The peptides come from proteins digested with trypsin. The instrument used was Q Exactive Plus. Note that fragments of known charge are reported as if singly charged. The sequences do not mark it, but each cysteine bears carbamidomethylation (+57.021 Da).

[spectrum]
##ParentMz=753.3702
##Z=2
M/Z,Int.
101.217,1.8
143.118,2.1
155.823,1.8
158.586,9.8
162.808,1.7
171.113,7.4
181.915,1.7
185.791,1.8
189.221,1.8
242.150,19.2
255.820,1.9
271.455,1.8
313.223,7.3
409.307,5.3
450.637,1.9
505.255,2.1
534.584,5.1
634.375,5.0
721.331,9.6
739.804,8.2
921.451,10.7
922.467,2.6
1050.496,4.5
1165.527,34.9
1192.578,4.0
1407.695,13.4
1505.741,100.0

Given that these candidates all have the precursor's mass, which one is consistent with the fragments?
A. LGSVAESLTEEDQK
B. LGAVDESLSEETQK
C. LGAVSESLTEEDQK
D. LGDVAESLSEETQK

B

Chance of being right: 99%
Peak annotations: 143.118 [a(2)] | 171.113 [b(2)] | 242.150 [b(3)] | 505.255 [y(4)] | 721.331 [y(6)] | 921.451 [y(8)] | 1050.496 [y(9)] | 1165.527 [y(10)] | 1505.741 [p]